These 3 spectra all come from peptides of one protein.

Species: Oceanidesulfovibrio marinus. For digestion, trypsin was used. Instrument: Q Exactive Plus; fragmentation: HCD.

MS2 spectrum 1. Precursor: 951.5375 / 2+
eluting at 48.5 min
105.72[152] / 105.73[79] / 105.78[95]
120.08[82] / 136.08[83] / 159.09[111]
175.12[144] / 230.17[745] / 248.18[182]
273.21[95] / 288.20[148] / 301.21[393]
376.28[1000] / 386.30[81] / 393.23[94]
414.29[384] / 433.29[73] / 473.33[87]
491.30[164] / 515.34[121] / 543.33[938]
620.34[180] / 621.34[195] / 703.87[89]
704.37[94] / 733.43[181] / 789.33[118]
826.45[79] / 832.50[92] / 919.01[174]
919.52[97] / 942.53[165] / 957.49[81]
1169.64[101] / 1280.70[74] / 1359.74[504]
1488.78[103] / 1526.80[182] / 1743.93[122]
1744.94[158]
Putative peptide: (tmt)-AIEPGEMLVIEDK(tmt), probability 0.99
Peak annotations: [(376.28, "y1"), (543.33, "b3"), (230.17, "whole tag"), (1359.74, "y10"), (301.21, "b1"), (414.29, "b2"), (1526.80, "b12"), (733.43, "y4"), (620.34, "y3"), (942.53, "precursor-H2O++"), (491.30, "y2"), (515.34, "a3"), (1488.78, "y11"), (1169.64, "b9"), (273.21, "a1"), (832.50, "y5"), (957.49, "b7"), (386.30, "a2"), (826.45, "b6")]

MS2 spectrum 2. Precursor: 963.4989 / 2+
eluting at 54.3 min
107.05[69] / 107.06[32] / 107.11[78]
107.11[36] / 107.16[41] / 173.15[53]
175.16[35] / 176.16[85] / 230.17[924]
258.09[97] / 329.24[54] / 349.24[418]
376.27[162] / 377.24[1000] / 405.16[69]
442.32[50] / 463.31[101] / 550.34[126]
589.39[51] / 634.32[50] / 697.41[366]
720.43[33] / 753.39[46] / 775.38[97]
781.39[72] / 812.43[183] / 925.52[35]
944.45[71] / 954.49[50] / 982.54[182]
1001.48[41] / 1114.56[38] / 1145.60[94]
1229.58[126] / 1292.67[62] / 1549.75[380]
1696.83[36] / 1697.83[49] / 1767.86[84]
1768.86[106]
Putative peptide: (tmt)-FPC(cam)FYGIDFSSK(tmt), probability 0.99
Peak annotations: [(377.24, "b1"), (230.17, "whole tag"), (349.24, "a1"), (1549.75, "y11"), (697.41, "y4"), (812.43, "y5"), (982.54, "y7"), (376.27, "y1"), (550.34, "y3"), (1229.58, "b8"), (463.31, "y2"), (258.09, "int. PC(cam)"), (775.38, "y11++"), (1145.60, "y8"), (781.39, "b4"), (944.45, "b5"), (405.16, "int. PC(cam)F"), (1292.67, "y9"), (954.49, "precursor-H2O++"), (634.32, "b3"), (753.39, "a4"), (1001.48, "b6"), (1114.56, "b7"), (925.52, "y6")]

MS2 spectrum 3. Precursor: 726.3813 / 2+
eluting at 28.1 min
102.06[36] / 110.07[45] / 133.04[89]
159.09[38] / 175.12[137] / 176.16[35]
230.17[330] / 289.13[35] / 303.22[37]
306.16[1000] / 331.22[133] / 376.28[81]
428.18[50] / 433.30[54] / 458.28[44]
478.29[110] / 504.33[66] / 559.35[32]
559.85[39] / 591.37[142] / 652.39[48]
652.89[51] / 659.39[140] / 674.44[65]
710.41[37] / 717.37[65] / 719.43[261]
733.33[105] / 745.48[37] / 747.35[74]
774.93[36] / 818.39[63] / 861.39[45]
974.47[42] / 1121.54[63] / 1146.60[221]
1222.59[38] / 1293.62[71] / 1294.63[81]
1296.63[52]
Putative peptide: (tmt)-TFIQPSQDMR, probability 0.99
Peak annotations: [(306.16, "y2"), (230.17, "whole tag"), (719.43, "b4"), (1146.60, "b8"), (591.37, "b3"), (175.12, "y1"), (331.22, "b1"), (478.29, "b2"), (733.33, "y6"), (717.37, "precursor-H2O++"), (1121.54, "y9"), (428.18, "int. PSQD"), (861.39, "y7"), (974.47, "y8"), (303.22, "a1"), (289.13, "y2-NH3")]

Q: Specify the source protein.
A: Amidophosphoribosyltransferase (purF, A0A6P1ZEC1).

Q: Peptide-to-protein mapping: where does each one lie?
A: AIEPGEMLVIEDK (214-226), TFIQPSQDMR (318-327), FPCFYGIDFSSK (386-397).

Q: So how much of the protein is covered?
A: Coverage: 35 of 467 residues, 7%.